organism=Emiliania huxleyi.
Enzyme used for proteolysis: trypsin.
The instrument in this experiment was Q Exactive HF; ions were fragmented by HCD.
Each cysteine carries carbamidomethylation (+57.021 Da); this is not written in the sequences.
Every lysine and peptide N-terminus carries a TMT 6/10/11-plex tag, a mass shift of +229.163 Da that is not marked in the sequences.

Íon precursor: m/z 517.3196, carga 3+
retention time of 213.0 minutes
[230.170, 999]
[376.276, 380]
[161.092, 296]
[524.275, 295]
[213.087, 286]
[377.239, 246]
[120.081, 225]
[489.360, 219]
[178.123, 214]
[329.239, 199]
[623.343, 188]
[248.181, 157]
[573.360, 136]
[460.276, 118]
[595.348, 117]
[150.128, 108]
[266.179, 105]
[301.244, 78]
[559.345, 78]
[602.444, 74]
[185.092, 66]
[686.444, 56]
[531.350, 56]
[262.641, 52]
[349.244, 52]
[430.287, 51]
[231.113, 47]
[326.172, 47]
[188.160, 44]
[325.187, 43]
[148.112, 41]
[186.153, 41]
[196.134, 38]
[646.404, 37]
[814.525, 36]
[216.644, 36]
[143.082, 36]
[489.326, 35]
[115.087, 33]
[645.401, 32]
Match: FM(ox)VLPDILK, probability 99%
Elemental formula: C68[13C]8H126N12[15N]2O17S; Theoretical neutral mass: 1548.9355 Da; Mass error: +0.9 ppm; Matched intensity: 57%; Cleavages seen: 7 of 8; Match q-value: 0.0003; Taxon: Emiliania huxleyi
Peak labels:
[230.170, 999] tag ion
[376.276, 380] y1
[161.092, 296] n/a
[524.275, 295] b2
[213.087, 286] n/a
[377.239, 246] b1
[120.081, 225] imm F
[489.360, 219] y2
[178.123, 214] n/a
[329.239, 199] n/a
[623.343, 188] b3
[248.181, 157] n/a
[573.360, 136] n/a
[460.276, 118] b2-CH4SO
[595.348, 117] a3
[150.128, 108] n/a
[266.179, 105] n/a
[301.244, 78] n/a
[559.345, 78] b3-CH4SO
[602.444, 74] y3
[185.092, 66] n/a
[686.444, 56] n/a
[531.350, 56] n/a
[262.641, 52] n/a
[349.244, 52] a1
[430.287, 51] n/a
[231.113, 47] n/a
[326.172, 47] int LPD
[188.160, 44] n/a
[325.187, 43] n/a
[148.112, 41] n/a
[186.153, 41] n/a
[196.134, 38] n/a
[646.404, 37] n/a
[814.525, 36] y5
[216.644, 36] n/a
[143.082, 36] n/a
[489.326, 35] n/a
[115.087, 33] n/a
[645.401, 32] n/a